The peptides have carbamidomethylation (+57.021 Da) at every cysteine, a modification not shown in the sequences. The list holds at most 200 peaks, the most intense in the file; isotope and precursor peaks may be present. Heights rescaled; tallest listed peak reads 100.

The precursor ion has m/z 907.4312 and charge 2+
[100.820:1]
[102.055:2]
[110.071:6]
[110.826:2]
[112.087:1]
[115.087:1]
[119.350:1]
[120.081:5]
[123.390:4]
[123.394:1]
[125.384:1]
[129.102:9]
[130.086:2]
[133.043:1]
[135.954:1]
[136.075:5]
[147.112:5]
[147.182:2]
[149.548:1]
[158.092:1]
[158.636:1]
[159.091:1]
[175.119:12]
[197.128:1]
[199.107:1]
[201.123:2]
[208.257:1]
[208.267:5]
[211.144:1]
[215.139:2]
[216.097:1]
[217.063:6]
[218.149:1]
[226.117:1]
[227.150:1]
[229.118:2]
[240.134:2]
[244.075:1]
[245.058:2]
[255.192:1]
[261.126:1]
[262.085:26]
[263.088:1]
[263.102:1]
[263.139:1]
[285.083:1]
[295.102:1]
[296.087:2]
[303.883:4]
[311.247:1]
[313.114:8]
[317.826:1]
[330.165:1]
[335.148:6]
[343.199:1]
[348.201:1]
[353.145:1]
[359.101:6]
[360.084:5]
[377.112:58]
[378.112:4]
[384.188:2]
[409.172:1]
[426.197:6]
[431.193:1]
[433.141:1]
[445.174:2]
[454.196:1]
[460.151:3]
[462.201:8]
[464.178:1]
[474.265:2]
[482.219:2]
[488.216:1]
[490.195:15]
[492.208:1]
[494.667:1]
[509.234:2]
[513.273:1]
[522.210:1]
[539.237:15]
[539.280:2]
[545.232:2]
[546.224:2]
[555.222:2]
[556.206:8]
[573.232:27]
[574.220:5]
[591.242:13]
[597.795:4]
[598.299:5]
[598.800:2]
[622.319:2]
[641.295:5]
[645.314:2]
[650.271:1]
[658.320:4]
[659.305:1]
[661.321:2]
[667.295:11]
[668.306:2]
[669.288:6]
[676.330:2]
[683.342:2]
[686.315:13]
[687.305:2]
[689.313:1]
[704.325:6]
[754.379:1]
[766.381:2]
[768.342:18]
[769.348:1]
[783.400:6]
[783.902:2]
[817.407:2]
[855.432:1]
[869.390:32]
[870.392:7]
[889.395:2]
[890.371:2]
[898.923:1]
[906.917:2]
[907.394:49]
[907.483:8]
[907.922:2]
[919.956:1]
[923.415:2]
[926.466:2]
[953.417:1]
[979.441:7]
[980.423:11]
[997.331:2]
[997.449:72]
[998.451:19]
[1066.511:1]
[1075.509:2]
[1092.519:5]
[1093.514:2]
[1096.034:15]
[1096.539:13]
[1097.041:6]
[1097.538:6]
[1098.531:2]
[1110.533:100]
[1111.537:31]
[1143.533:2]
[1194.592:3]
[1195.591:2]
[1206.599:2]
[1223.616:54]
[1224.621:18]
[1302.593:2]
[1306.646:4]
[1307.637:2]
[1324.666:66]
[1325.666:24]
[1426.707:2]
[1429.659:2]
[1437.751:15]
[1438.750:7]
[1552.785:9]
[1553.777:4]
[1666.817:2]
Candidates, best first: {"M[Oxidation]NDLTIIQTTQGFCR": 0.99}
Modifications: oxidation on M1 | Bond coverage: 14 of 14 | Protein match: Phosphopentomutase (PGM2, Q96G03) | Position in protein: 73-87 | Neutral mass: 1812.848 Da
Ion assignments: 175.119 y1; 335.148 y2; 482.219 y3; 539.237 y4; 667.295 y5; 768.342 y6; 869.390 y7; 997.449 y8; 1110.533 y9; 1223.616 y10; 1324.666 y11; 1437.751 y12; 1552.785 y13; 1666.817 y14; 262.085 b2; 377.112 b3; 490.195 b4; 591.242 b5; 704.325 b6; 817.407 b7; 158.092 y1-17; 522.210 y4-17; 650.271 y5-17; 426.197 y7-18^2; 979.441 y8-18; 980.423 y8-17; 1092.519 y9-18; 1206.599 y10-17; 1306.646 y11-18; 244.075 b2-18; 245.058 b2-17; 313.114 b3-64; 359.101 b3-18; 360.084 b3-17; 573.232 b5-18; 574.220 b5-17; 686.315 b6-18; 687.305 b6-17; 462.201 a4; 676.330 a6; 898.923 parent-17^2; 197.128 int LT-18; 201.123 int DL-28; 215.139 int LT; 229.118 int DL; 330.165 int DLT; 343.199 int IQT; 112.087 immonium R-17; 120.081 immonium F; 133.043 immonium C(cam); 263.088 b2 13C; 378.112 b3 13C; 769.348 y6 13C; 870.392 y7 13C; 998.451 y8 13C; 1093.514 y9-18 13C; 1111.537 y9 13C; 1224.621 y10 13C; 1325.666 y11 13C; 1438.750 y12 13C; 1553.777 y13 13C

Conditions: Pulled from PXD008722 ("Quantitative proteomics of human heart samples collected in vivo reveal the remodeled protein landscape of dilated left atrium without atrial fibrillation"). Biological source: Homo sapiens. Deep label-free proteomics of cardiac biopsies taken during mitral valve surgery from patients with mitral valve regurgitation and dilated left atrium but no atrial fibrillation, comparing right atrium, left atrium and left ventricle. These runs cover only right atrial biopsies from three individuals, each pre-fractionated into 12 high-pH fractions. Conditions of this sample: material: right atrium biopsy; clinical group: mitral valve regurgitation; fraction: 2. Protease used: trypsin. Recorded with HCD fragmentation (instrument: Q Exactive).